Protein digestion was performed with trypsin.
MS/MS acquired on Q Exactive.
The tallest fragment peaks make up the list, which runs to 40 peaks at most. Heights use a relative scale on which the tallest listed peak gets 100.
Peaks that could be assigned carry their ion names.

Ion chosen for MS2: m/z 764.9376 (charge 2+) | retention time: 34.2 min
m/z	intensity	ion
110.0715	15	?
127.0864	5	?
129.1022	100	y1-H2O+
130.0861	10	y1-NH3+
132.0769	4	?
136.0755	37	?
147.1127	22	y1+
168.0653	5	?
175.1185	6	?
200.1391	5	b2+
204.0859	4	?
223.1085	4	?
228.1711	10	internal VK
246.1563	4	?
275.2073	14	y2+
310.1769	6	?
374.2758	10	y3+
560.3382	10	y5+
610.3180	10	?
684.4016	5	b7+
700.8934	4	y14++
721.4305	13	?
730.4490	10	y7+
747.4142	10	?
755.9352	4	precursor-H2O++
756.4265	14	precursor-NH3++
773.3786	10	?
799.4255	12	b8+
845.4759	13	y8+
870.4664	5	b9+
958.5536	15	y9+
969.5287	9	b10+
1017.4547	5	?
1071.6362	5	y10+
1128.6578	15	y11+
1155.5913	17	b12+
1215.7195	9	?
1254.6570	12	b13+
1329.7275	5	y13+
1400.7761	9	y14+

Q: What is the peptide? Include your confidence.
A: KANSGLIDAVGEVKK (confidence 0.99)

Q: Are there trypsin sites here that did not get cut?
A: Yes; the enzyme missed 2, after K1 and K14.

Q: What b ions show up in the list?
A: b2, b7, b8, b9, b10, b12 and b13.